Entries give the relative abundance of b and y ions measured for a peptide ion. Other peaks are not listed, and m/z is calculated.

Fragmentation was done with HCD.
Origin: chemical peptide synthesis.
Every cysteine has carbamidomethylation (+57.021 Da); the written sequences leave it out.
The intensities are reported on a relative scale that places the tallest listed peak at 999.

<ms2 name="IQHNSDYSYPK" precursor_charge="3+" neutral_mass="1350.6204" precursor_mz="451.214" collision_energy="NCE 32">
<mzs>1108.469 973.426 859.383 858.374 772.351 695.311 657.324 619.775 580.284 555.746 494.261 493.252 473.207 407.229 379.209 348.159 290.646 244.166 242.150 147.113</mzs>
<intensities>5 84 29 29 96 129 376 57 24 121 122 91 12 243 66 170 62 999 91 513</intensities>
<assignment>"b9" "y8" "y7" "b7" "y6" "b6" "y5" "y10 2+" "b5" "y9 2+" "y4" "b4" "b8 2+" "y3" "b3" "b6 2+" "b5 2+" "y2" "b2" "y1"</assignment>
</ms2>

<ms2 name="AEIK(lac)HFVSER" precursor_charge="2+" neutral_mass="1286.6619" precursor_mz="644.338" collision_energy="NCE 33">
<mzs>1087.589 984.515 897.483 798.414 774.389 651.346 637.330 608.820 544.298 514.287 490.262 487.756 391.194 387.698 314.171 304.162 201.087 175.119</mzs>
<intensities>200 16 34 86 999 78 628 65 155 52 231 244 207 226 56 32 350 292</intensities>
<assignment>"y8" "b8" "b7" "b6" "y6" "b5" "y5" "y9 2+" "y8 2+" "b4" "y4" "y7 2+" "y3" "y6 2+" "b3" "y2" "b2" "y1"</assignment>
</ms2>

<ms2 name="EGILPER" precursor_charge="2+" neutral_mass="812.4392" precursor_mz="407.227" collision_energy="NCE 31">
<mzs>684.404 639.335 627.382 514.298 510.292 401.214 304.162 300.155 257.653 187.071 175.119</mzs>
<intensities>17 25 54 264 8 999 52 109 45 130 249</intensities>
<assignment>"y6" "b6" "y5" "y4" "b5" "y3" "y2" "b3" "y4 2+" "b2" "y1"</assignment>
</ms2>

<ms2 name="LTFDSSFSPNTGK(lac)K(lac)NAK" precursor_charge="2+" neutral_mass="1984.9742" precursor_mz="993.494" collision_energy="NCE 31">
<mzs>1872.897 1771.850 1624.781 1509.754 1422.722 1335.690 1188.622 1101.590 1004.537 982.452 890.494 885.399 798.367 789.446 732.425 668.349 651.298 594.815 564.266 551.299 532.309 477.234 362.207 332.193 218.150 215.139 147.113</mzs>
<intensities>1 16 32 76 75 215 583 999 51 3 159 40 30 213 96 8 57 55 62 78 287 157 24 268 88 289 124</intensities>
<assignment>"y16" "y15" "y14" "y13" "y12" "y11" "y10" "y9" "y8" "b9" "y7" "b8" "b7" "y6" "y5" "y11 2+" "b6" "y10 2+" "b5" "y9 2+" "y4" "b4" "b3" "y3" "y2" "b2" "y1"</assignment>
</ms2>

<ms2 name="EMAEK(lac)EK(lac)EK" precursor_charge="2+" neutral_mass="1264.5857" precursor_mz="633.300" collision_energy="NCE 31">
<mzs>1136.550 1005.510 990.445 934.473 805.430 790.329 661.286 605.314 568.779 503.259 495.726 476.271 467.740 461.170 403.219 332.127 276.155 261.090 147.113</mzs>
<intensities>42 961 87 562 976 4 19 840 30 226 109 734 141 43 119 81 350 444 999</intensities>
<assignment>"y8" "y7" "b7" "y6" "y5" "b6" "b5" "y4" "y8 2+" "y7 2+" "b7 2+" "y3" "y6 2+" "b4" "y5 2+" "b3" "y2" "b2" "y1"</assignment>
</ms2>

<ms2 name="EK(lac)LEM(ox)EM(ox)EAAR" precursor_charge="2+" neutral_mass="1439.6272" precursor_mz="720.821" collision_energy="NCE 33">
<mzs>1111.476 998.392 869.349 848.371 722.314 593.271 572.293 556.242 446.236 443.250 435.178 330.166 317.193 246.156 175.119</mzs>
<intensities>458 477 355 38 289 200 33 42 217 170 78 639 231 198 999</intensities>
<assignment>"y9" "y8" "y7" "b6" "y6" "y5" "b4" "y9 2+" "y4" "b3" "y7 2+" "b2" "y3" "y2" "y1"</assignment>
</ms2>

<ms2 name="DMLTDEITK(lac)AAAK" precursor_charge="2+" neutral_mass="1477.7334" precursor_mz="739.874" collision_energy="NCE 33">
<mzs>1119.589 661.388 560.340 560.266 360.224 360.159 289.187 247.075 218.150 147.113</mzs>
<intensities>121 113 72 625 93 75 124 395 71 999</intensities>
<assignment>"y10" "y6" "y5" "b9 2+" "y4" "b3" "y3" "b2" "y2" "y1"</assignment>
</ms2>

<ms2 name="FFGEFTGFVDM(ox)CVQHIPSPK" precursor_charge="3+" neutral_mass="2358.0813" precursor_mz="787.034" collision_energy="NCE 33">
<mzs>905.520 815.889 806.452 678.393 541.334 481.208 428.250 352.166 331.198 295.144 244.166 147.113</mzs>
<intensities>68 146 136 178 249 109 999 298 169 463 775 173</intensities>
<assignment>"y8" "y14 2+" "y7" "y6" "y5" "b4" "y4" "b3" "y3" "b2" "y2" "y1"</assignment>
</ms2>

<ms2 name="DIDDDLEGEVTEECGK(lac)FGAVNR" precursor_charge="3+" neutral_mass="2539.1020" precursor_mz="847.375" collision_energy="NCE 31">
<mzs>1538.727 1331.548 1213.045 1101.458 1098.989 1076.947 1002.390 983.962 920.495 834.388 816.326 687.283 663.357 574.199 516.289 460.751 459.267 459.172 432.240 388.230 344.145 289.162 229.118 175.119 145.085</mzs>
<intensities>28 12 23 71 12 26 121 36 328 78 166 78 898 310 748 26 204 178 95 245 330 414 612 999 81</intensities>
<assignment>"y13" "b12" "y21 2+" "b10" "y19 2+" "b19 2+" "b9" "y17 2+" "y8" "y14 2+" "b7" "b6" "y6" "b5" "y5" "y8 2+" "y4" "b4" "y7 2+" "y3" "b3" "y2" "b2" "y1" "y2 2+"</assignment>
</ms2>

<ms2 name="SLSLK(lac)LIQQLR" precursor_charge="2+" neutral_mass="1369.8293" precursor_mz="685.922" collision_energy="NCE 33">
<mzs>1170.720 1083.688 970.604 770.488 657.404 544.320 485.806 416.262 401.239 288.203 288.155 201.123 175.119</mzs>
<intensities>132 68 562 999 787 646 51 255 352 191 337 708 611</intensities>
<assignment>"y9" "y8" "y7" "y6" "y5" "y4" "y7 2+" "y3" "b4" "y2" "b3" "b2" "y1"</assignment>
</ms2>

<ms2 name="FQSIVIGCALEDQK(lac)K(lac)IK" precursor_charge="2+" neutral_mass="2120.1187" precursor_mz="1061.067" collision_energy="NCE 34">
<mzs>1089.576 1032.557 903.515 788.488 660.429 460.313 363.166 276.134 147.113</mzs>
<intensities>305 305 297 196 348 409 410 999 249</intensities>
<assignment>"b10" "y7" "y6" "y5" "y4" "y3" "b3" "b2" "y1"</assignment>
</ms2>

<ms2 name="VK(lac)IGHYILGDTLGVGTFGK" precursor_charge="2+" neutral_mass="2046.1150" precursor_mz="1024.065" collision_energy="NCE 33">
<mzs>1634.854 1577.832 1440.773 1439.789 1277.710 1269.684 1168.636 1164.626 1051.542 996.588 883.504 879.493 778.446 770.420 665.362 608.340 607.356 509.272 452.250 351.203 300.192 204.134 147.113</mzs>
<intensities>125 149 410 287 300 180 262 300 486 353 360 318 195 699 586 167 401 870 211 618 999 605 260</intensities>
<assignment>"y16" "y15" "y14" "b13" "y13" "b11" "b10" "y12" "y11" "b8" "b7" "y9" "y8" "b6" "y7" "y6" "b5" "y5" "y4" "y3" "b2" "y2" "y1"</assignment>
</ms2>